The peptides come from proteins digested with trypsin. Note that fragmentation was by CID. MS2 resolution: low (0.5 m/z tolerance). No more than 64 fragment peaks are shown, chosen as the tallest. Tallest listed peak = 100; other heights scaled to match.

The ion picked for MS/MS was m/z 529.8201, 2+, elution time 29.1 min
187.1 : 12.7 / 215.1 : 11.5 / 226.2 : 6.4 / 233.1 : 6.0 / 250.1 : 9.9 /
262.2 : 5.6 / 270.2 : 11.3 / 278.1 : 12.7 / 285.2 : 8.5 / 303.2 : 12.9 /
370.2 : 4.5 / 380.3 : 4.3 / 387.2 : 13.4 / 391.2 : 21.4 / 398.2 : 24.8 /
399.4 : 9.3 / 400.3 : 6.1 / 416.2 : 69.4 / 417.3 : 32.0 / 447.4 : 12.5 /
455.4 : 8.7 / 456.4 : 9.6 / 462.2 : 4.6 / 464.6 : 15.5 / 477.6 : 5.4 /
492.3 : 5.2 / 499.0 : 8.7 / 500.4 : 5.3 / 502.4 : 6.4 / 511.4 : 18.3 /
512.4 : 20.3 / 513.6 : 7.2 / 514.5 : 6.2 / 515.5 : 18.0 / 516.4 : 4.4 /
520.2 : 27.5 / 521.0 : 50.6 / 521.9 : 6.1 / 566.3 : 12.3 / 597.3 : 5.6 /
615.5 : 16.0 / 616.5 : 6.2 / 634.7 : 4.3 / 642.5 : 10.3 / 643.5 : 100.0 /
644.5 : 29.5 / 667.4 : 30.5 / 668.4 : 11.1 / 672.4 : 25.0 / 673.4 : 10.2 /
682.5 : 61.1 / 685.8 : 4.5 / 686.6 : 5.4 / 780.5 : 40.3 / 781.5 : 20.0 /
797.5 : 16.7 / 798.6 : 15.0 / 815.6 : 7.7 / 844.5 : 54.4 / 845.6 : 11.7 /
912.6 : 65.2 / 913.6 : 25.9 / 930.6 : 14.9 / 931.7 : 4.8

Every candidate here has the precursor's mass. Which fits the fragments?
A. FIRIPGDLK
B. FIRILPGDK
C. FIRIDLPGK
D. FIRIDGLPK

Chosen: B (FIRILPGDK). The matched b and y ions number 7 for A, 10 for B, 6 for C and 7 for D.

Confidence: very high
Annotated peaks:
ion	m/z
b5	643.5
y4	416.2
b8	912.6
prec-H2O 2+	521.0
b7-NH3 or y7-H2O	780.5
b5 iso1	644.5
b8 iso1	913.6
y4-H2O	398.2
b7	797.5
a5	615.5
y7	798.6
y6	642.5
y8 2+	456.4
a4	502.4
a2	233.1
y2	262.2